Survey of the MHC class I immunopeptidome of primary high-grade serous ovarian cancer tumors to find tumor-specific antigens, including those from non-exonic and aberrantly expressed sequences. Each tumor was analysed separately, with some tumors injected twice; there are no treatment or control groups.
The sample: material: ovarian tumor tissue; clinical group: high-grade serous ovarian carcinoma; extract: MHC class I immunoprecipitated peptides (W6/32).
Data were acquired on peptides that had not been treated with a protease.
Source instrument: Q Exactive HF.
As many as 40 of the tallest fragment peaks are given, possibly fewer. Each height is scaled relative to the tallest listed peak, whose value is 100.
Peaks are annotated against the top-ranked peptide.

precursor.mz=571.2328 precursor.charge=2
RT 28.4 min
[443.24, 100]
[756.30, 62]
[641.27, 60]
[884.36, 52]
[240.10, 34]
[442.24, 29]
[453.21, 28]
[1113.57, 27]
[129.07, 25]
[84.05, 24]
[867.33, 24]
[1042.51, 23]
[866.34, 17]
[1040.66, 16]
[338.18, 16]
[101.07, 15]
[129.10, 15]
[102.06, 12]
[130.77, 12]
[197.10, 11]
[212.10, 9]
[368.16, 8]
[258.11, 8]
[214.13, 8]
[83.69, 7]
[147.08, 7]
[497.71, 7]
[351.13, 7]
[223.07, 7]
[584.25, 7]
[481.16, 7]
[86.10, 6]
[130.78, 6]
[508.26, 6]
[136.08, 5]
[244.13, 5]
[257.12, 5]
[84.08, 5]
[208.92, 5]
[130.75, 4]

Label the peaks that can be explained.
immonium E-H2O = 84.05, immonium Q = 101.07, a1 = 102.06, immonium Y = 136.08, b2-H2O = 240.10, internal QQ = 257.12, b2 = 258.11, y2 = 338.18, b3-H2O = 368.16, y3 = 453.21, y8-H2O²⁺ = 497.71, y4 = 584.25, y5 = 641.27, y6 = 756.30, y7-H2O = 866.34, y7-NH3 = 867.33, y7 = 884.36

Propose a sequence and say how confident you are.
EQQDGMDRY (0.99)

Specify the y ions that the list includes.
y2, y3, y4, y5, y6 and y7.

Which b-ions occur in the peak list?
b2.